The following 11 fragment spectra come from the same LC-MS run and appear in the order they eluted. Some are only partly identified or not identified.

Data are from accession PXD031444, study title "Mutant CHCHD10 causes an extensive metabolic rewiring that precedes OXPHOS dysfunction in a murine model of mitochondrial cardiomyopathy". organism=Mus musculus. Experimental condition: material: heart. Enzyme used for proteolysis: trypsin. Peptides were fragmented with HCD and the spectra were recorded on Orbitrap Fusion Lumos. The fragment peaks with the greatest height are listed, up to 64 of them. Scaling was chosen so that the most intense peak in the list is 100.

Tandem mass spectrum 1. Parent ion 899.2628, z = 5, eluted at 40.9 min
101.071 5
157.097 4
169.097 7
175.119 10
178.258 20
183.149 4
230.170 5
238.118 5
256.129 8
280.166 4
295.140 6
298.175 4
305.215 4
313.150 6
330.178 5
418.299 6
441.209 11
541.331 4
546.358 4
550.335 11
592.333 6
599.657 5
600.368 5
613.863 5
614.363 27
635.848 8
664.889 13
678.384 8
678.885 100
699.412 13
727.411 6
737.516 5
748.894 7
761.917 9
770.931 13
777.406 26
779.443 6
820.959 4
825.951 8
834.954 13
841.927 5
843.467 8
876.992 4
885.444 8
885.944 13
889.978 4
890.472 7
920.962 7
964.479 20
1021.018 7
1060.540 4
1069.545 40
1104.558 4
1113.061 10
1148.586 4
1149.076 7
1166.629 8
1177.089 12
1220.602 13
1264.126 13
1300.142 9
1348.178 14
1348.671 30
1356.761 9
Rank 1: [+304.2071]-K[+304.2071]SSSTQEPSQQPASSGASPLSASEGPESPGSSRPSVAGLR selected as M+1 0.75 / [+304.2071]-K[+304.2071]SSSTQEPSQQ[+0.9840]PASSGASPLSASEGPESPGSSRPSVAGLR 0.20
A deamidated peptide is hard to tell from a heavier isotope of the unmodified one.
Protein: ENH isoform 1e (Pdlim5, D9J302)
Precursor neutral mass: 4491.278 Da (M+1 peak)
Peak assignments (best match): {"678.89": "b7++", "1069.55": "y22++", "1348.67": "y29++ isotope", "614.36": "b6++", "777.41": "y16++", "964.48": "y20++", "1348.18": "y29++", "699.41": "y7", "885.94": "y18++ isotope", "770.93": "b9++", "1264.13": "y27++", "834.95": "b10++", "1220.60": "y26++", "1177.09": "y25++", "441.21": "int. PSQQ", "550.34": "b5++", "1113.06": "y23++", "175.12": "y1", "1356.76": "b7", "761.92": "b9-H2O++", "825.95": "b10-H2O++", "885.44": "y18++", "635.85": "y13++", "1166.63": "y12-NH3", "256.13": "int. PAS", "920.96": "y19++", "1021.02": "y21++", "890.47": "b11-NH3++", "748.89": "y15++", "169.10": "int. PA", "727.41": "b8++", "592.33": "y12++", "313.15": "int. PSQ", "295.14": "int. PSQ-H2O", "101.07": "immonium Q", "238.12": "int. PAS-H2O", "841.93": "y17++", "737.52": "b1", "541.33": "b5-H2O++", "305.22": "cleaved tag", "1148.59": "y24++", "298.18": "int. SPL", "280.17": "int. SPL-H2O", "889.98": "b11-H2O++", "1104.56": "y23-NH3++", "1060.54": "y22-H2O++"}

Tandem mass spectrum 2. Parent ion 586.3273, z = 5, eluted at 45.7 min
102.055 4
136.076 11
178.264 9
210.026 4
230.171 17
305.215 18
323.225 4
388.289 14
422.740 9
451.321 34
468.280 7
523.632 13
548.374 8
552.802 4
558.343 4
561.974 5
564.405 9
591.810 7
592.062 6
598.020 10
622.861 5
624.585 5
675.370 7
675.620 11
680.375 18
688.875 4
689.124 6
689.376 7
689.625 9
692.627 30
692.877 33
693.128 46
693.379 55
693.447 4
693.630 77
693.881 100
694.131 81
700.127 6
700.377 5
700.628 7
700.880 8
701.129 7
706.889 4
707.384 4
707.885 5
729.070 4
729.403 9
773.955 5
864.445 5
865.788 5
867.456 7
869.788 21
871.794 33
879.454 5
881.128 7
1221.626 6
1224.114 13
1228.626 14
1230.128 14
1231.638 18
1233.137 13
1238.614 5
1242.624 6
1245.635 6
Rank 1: [+304.2071]-YSQK[+304.2071]EDK[+304.2071]YEEEIK[+304.2071] with a sodium ion in place of a proton (+21.982 Da); the site is not settled 0.90
Precursor neutral mass: 2926.600 Da
Peak assignments: {"451.32": "y1", "680.38": "b6++", "305.22": "cleaved tag", "523.63": "y7+++", "136.08": "immonium Y", "598.02": "b7+++", "564.41": "y2", "422.74": "y4++", "468.28": "b1", "622.86": "b5++", "561.97": "y8+++", "558.34": "b4++", "693.45": "y3", "102.06": "immonium E"}

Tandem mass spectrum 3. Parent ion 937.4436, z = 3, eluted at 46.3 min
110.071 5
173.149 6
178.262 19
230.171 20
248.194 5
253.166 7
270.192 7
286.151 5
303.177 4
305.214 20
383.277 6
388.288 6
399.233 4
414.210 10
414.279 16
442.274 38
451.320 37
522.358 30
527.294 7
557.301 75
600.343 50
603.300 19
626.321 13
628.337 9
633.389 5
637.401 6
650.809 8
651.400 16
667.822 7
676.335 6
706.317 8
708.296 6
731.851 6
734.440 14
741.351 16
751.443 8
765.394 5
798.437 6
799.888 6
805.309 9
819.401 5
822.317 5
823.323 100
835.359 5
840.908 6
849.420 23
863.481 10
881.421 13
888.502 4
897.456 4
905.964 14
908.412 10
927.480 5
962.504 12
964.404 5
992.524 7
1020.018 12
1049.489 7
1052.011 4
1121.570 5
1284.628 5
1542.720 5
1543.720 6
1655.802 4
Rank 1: [+304.2071]-HDC[+47.9847]DLLREQYEEEM[+15.9949]EAK[+304.2071] 0.90
Modifications: a TMTpro tag on the N-terminus, trioxidation on C3, oxidation on M14 and a TMTpro tag on K17
Bonds covered: 13 of 16
Protein: Myosin-6 (Myh6, Q02566)
Precursor neutral mass: 2809.309 Da
Peak assignments: {"823.32": "b4", "557.30": "b2", "442.27": "b1", "451.32": "y1", "522.36": "y2", "849.42": "y11-CH4SO++", "305.21": "cleaved tag", "603.30": "b7++", "414.28": "a1", "651.40": "y3", "734.44": "y4-CH4SO", "881.42": "y11++", "1020.02": "y14-CH4SO++", "863.48": "y5-CH4SO", "414.21": "int. REQ", "805.31": "b4-H2O", "1049.49": "b6", "270.19": "int. LR", "992.52": "y6-CH4SO", "253.17": "y2-NH3++", "527.29": "int. LREQ", "667.82": "b8++", "798.44": "y4", "383.28": "int. LLR", "731.85": "b9++", "708.30": "b3", "286.15": "int. RE", "1284.63": "y8-CH4SO", "1121.57": "y7-CH4SO", "110.07": "immonium H", "927.48": "y5", "633.39": "y3-H2O", "1052.01": "y14++", "399.23": "int. LRE"}

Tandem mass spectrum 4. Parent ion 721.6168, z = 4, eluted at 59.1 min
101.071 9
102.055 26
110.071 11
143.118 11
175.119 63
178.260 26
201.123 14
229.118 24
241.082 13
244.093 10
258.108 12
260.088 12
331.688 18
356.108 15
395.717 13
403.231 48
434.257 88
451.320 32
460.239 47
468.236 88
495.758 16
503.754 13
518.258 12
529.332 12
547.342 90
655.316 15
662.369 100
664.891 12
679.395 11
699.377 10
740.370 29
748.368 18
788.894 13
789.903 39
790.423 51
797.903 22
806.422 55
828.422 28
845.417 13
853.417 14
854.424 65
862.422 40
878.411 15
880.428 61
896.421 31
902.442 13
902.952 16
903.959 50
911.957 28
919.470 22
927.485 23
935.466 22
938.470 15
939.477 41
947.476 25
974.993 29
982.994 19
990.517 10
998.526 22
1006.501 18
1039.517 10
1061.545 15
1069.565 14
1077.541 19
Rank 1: no reliable match
Precursor neutral mass: 2882.438 Da

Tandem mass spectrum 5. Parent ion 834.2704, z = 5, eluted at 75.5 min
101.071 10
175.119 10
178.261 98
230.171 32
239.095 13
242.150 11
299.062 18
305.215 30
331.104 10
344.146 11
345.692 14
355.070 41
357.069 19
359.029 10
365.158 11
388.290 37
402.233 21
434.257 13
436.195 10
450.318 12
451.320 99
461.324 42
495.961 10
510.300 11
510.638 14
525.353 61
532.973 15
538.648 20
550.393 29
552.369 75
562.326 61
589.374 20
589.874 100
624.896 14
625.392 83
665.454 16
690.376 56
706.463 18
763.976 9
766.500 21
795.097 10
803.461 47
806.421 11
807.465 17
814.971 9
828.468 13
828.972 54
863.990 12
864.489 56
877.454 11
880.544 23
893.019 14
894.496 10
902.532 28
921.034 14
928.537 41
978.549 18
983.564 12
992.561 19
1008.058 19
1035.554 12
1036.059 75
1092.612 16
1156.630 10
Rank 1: unknown
Precursor neutral mass: 4166.316 Da

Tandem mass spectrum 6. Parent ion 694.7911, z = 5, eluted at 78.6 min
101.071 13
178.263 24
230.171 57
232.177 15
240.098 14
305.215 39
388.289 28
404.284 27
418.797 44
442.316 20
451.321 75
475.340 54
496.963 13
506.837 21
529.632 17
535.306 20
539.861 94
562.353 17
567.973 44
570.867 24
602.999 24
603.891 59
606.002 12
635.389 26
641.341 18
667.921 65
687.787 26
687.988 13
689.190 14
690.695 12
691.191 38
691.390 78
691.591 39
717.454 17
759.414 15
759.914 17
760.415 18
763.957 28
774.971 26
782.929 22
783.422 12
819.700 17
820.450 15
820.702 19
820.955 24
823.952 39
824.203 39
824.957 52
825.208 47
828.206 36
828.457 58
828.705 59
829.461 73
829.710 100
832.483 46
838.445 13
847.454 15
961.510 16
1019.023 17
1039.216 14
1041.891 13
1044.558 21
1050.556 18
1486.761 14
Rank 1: [+304.2071]-VK[+304.2071]LEQQVDDLEGSLEQEK[+304.2071]K[+304.2071] with a calcium ion in place of two protons (+37.947 Da); the site is not settled 0.90
Precursor neutral mass: 3468.919 Da
Peak assignments: {"539.86": "b4++", "691.39": "precursor-NH3^5", "451.32": "y1", "667.92": "b6++", "603.89": "b5++", "475.34": "b3++", "832.48": "b9++", "418.80": "b2++", "305.22": "cleaved tag", "691.59": "precursor-NH3^5 isotope", "691.19": "precursor-H2O^5", "763.96": "y8++", "404.28": "b1", "635.39": "y5++", "774.97": "b8++", "570.87": "y4++", "603.00": "y10+++", "506.84": "y3++", "442.32": "y2++", "641.34": "y11+++", "562.35": "y4-NH3++", "1019.02": "y12++", "717.45": "b7++", "961.51": "y11++", "847.45": "y9++", "838.45": "y9-H2O++", "101.07": "immonium Q"}

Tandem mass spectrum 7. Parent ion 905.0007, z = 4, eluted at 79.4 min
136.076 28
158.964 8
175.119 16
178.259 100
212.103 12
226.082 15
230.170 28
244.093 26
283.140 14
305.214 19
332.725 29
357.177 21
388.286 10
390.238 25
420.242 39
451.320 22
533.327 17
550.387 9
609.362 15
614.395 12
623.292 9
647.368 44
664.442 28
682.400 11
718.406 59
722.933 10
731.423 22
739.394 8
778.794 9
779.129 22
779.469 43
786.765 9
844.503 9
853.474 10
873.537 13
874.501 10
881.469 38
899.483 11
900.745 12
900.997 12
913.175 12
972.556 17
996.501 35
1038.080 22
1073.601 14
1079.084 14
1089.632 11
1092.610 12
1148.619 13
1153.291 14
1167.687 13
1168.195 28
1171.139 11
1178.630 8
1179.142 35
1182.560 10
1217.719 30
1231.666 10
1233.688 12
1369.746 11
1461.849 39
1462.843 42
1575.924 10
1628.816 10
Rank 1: [+304.2071]-DINAYN[+0.9840]GETPTEK[+304.2071]LPFPIIDDK[+304.2071]GR 0.98
Modifications: a TMTpro tag on the N-terminus, deamidation on N6, a TMTpro tag on K13 and a TMTpro tag on K22
Bonds covered: 13 of 23
Protein: Peroxiredoxin-6 (Prdx6, O08709)
Precursor neutral mass: 3615.974 Da
Peak assignments: {"718.41": "b4", "647.37": "b3", "779.47": "y4", "1462.84": "y10 isotope", "420.24": "b1", "1461.85": "y10", "881.47": "b5", "996.50": "b6", "1217.72": "y8", "332.73": "y3++", "136.08": "immonium Y", "664.44": "y3", "1168.20": "y15++ isotope", "390.24": "y4++", "731.42": "y10++", "779.13": "y15+++ isotope", "305.21": "cleaved tag", "533.33": "b2", "175.12": "y1", "609.36": "y8++", "1167.69": "y15++", "873.54": "int. PTEK[+304.2071]L", "900.75": "precursor-NH3++++", "901.00": "precursor-NH3++++ isotope", "874.50": "y18+++", "853.47": "a5", "1182.56": "b8", "778.79": "y15+++"}

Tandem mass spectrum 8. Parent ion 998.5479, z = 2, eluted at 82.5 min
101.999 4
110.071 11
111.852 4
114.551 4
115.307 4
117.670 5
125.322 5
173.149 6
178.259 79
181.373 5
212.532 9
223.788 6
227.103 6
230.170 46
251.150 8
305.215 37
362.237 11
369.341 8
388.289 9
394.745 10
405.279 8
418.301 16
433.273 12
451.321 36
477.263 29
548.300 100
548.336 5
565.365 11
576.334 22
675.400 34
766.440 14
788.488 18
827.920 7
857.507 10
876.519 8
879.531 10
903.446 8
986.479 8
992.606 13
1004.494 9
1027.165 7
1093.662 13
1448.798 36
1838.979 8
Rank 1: [+304.2071]-GADPEETILN[-17.0265]AFK[+304.2071] 0.70 / something unlisted 0.30
Precursor neutral mass: 1995.081 Da
Peak assignments: {"548.30": "b3", "305.22": "cleaved tag", "451.32": "y1", "1448.80": "y10", "766.44": "y4", "1093.66": "y7", "992.61": "y6", "433.27": "b2", "362.24": "b1", "879.53": "y5", "1004.49": "b7", "986.48": "b7-H2O", "903.45": "b6", "405.28": "a2"}

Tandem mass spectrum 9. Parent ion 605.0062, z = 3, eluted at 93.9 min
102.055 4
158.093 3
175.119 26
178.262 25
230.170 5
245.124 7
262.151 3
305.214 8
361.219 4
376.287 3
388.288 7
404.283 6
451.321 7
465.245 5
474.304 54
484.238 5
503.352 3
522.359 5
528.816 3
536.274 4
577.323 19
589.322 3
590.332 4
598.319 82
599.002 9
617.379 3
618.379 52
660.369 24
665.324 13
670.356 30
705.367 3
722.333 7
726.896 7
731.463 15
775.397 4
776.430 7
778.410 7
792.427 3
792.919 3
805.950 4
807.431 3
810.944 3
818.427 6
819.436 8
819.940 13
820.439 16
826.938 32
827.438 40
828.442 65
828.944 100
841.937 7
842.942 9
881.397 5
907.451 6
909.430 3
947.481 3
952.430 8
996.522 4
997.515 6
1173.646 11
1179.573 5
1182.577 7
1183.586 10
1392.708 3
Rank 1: unassigned
Precursor neutral mass: 1811.997 Da

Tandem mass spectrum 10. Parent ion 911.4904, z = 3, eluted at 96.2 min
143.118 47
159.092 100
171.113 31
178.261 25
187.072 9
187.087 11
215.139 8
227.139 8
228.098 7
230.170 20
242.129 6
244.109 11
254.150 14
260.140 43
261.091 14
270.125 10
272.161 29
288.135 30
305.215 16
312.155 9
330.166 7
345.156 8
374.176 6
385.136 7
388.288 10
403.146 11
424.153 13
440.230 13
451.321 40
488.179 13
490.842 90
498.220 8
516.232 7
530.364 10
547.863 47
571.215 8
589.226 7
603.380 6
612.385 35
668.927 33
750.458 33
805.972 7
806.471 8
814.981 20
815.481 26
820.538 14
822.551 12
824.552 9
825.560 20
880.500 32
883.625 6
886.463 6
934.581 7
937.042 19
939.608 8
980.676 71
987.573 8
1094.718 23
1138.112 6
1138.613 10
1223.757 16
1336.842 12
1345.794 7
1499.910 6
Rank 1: GITWGEDTLMEYLENPK[+304.2071]K[+304.2071] 0.99
Modifications: a TMTpro tag on K17 and a TMTpro tag on K18
Bonds covered: 14 of 17
Protein: Cytochrome c, somatic (Cycs, P62897)
Precursor neutral mass: 2731.449 Da
Peak assignments: {"159.09": "immonium W", "490.84": "y3++", "980.68": "y3", "143.12": "a2", "547.86": "y4++", "260.14": "int. TW-CO", "451.32": "y1", "612.39": "y5++", "750.46": "y7++", "668.93": "y6++", "880.50": "y9++", "171.11": "b2", "288.14": "int. TW", "272.16": "b3", "815.48": "y8++ isotope", "1094.72": "y4", "814.98": "y8++", "937.04": "y10++", "1223.76": "y5", "305.22": "cleaved tag", "254.15": "b3-H2O", "261.09": "int. ME", "440.23": "b4-H2O", "488.18": "int. WGED", "424.15": "int. MEY", "1336.84": "y6", "403.15": "int. GEDT", "244.11": "int. WG", "270.13": "int. TW-H2O", "1138.61": "y14++ isotope", "530.36": "int. PK[+304.2071]", "312.16": "int. DTL-H2O", "187.07": "int. GE", "215.14": "int. IT", "806.47": "y8-NH3++", "987.57": "y11++", "345.16": "int. TWG", "330.17": "int. DTL", "805.97": "y8-H2O++", "374.18": "int. LME", "883.63": "y2", "603.38": "y5-H2O++", "1138.11": "y14++", "1499.91": "y7"}

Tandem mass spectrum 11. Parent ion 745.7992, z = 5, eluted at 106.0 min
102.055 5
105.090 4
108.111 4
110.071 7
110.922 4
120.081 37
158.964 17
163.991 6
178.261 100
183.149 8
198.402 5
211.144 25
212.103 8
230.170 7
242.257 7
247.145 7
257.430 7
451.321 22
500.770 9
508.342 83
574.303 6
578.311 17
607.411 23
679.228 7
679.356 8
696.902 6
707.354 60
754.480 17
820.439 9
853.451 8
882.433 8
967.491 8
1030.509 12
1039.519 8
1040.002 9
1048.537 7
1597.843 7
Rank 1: [+304.2071]-GSEEPPVFLEIHYMGSPNATEAPLVFVGK[+304.2071] selected as M+1 0.85 / something unlisted 0.15
Modifications: a TMTpro tag on the N-terminus and a TMTpro tag on K29
Bonds covered: 9 of 28
Protein: Cytosol aminopeptidase (Lap3, Q9CPY7)
Precursor neutral mass: 3723.960 Da (M+1 peak)
Peak assignments: {"508.34": "y2", "707.35": "b4", "120.08": "immonium F", "211.14": "int. PL", "607.41": "y3", "451.32": "y1", "578.31": "b3", "754.48": "y4", "1030.51": "b16-H2O++", "820.44": "b12++", "212.10": "int. PN", "1039.52": "b16++", "183.15": "int. PL-CO", "967.49": "b14++", "679.36": "a4", "110.07": "immonium H", "247.15": "int. VF", "102.06": "immonium E"}